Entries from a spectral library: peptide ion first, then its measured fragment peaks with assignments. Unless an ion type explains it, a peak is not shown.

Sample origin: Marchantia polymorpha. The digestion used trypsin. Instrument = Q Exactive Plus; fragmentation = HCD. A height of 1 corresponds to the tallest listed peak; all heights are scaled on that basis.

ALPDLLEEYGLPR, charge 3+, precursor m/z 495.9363
-----
- 102.055|0.20 <imm E>
- 136.075|0.90 <imm Y>
- 157.133|0.78 <a2>
- 175.118|0.10 <y1>
- 185.092|0.06 <int(PD-CO)>
- 185.129|0.21 <b2>
- 213.086|0.50 <int(PD)>
- 243.134|0.04 <int(LE)>
- 255.144|0.16 <y2-NH3>
- 272.171|0.38 <y2>
- 303.173|0.10 <y5^2>
- 326.170|0.52 <int(LPD)>
- 385.255|0.12 <y3>
- 397.208|0.04 <b4>
- 439.254|0.12 <int(LPDL)>
- 442.276|1.00 <y4>
- 482.296|0.05 <a5>
- 510.290|0.09 <b5>
- 568.296|0.12 <int(PDLLE)>
- 605.339|0.51 <y5>
- 697.336|0.13 <int(PDLLEE)>
- 734.383|0.24 <y6>
- 845.403|0.07 <y7-H2O>
- 863.418|0.32 <y7>
- 976.515|0.17 <y8>
- 1089.581|0.08 <y9>
- 1204.615|0.08 <y10>
-----
How sure: very high

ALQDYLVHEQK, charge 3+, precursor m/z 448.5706
-----
- 101.071|0.18 <imm Q>
- 110.071|0.09 <imm H>
- 129.102|0.40 <y1-H2O>
- 130.086|0.10 <y1-NH3>
- 136.076|0.30 <imm Y>
- 147.113|0.14 <y1>
- 157.133|1.00 <a2>
- 185.128|0.26 <b2>
- 237.134|0.04 <int(VH)>
- 244.092|0.11 <int(QD)>
- 251.102|0.12 <int(DY-CO)>
- 257.161|0.07 <y2-H2O>
- 258.144|0.10 <y2-NH3>
- 267.109|0.06 <int(HE)>
- 275.171|0.08 <y2>
- 279.097|0.09 <int(DY)>
- 320.674|0.03 <y5^2>
- 366.177|0.05 <int(VHE)>
- 377.217|0.05 <y6^2>
- 386.203|0.10 <y3-H2O>
- 395.167|0.04 <int(HEQ)>
- 404.212|0.08 <y3>
- 407.156|0.04 <int(QDY)>
- 458.749|0.06 <y7^2>
- 516.260|0.06 <y8^2>
- 523.262|0.03 <y4-H2O>
- 541.273|0.30 <y4>
- 571.285|0.20 <y9-H2O^2>
- 571.780|0.34 <y9-NH3^2>
- 580.287|0.05 <y9^2>
- 640.340|0.21 <y5>
- 753.425|0.11 <y6>
- 916.489|0.09 <y7>
- 1031.513|0.05 <y8>
-----
How sure: very high

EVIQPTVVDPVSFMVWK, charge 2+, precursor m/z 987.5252
-----
- 101.071|0.16 <imm Q>
- 147.112|0.06 <y1>
- 159.090|0.04 <imm W>
- 171.111|0.04 <int(PT-CO)>
- 181.096|0.07 <int(PT-H2O)>
- 199.106|0.08 <int(PT)>
- 201.122|0.41 <a2>
- 211.106|0.11 <b2-H2O>
- 213.158|0.04 <int(VI)>
- 226.117|0.06 <int(QP)>
- 229.117|0.99 <b2>
- 242.148|0.68 <int(IQ)>
- 280.164|0.12 <int(PTV-H2O)>
- 298.175|0.12 <int(PTV)>
- 324.190|0.31 <b3-H2O>
- 333.189|0.17 <y2>
- 341.216|0.14 <int(VIQ)>
- 342.200|0.31 <b3>
- 397.243|0.07 <int(PTVV)>
- 432.260|0.06 <y3>
- 452.248|0.07 <b4-H2O>
- 470.258|0.16 <b4>
- 512.268|0.19 <int(PTVVD)>
- 562.265|0.05 <int(PVSFM)>
- 563.298|0.08 <y4>
- 661.336|0.08 <int(PVSFMV)>
- 710.366|0.05 <y5>
- 749.414|0.03 <b7-H2O>
- 752.892|0.23 <y13^2>
- 797.396|0.15 <y6>
- 807.915|0.25 <y14-H2O^2>
- 993.516|0.65 <y8>
- 1108.543|0.34 <y9>
- 1207.609|0.35 <y10>
- 1306.676|0.12 <y11>
- 1407.727|0.08 <y12>
- 1486.768|0.05 <y13-H2O>
- 1504.778|1.00 <y13>
- 1615.811|0.08 <y14-NH3>
-----
How sure: very high

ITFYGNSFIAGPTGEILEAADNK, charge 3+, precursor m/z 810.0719
-----
- 120.081|1.00 <imm F>
- 129.102|0.17 <y1-H2O>
- 136.075|0.82 <imm Y>
- 147.113|0.12 <y1>
- 187.143|0.11 <a2>
- 215.138|0.13 <b2>
- 261.156|0.23 <y2>
- 344.195|0.13 <b3-H2O>
- 376.179|0.10 <y3>
- 447.218|0.13 <y4>
- 518.258|0.21 <y5>
- 629.320|0.19 <y12^2>
- 647.301|0.27 <y6>
- 760.381|0.35 <y7>
- 873.458|0.16 <y8>
- 930.427|0.10 <b8>
- 1059.527|0.21 <y10>
- 1257.617|0.14 <y12>
- 1314.631|0.14 <y13>
- 1385.676|0.10 <y14>
-----
How sure: very high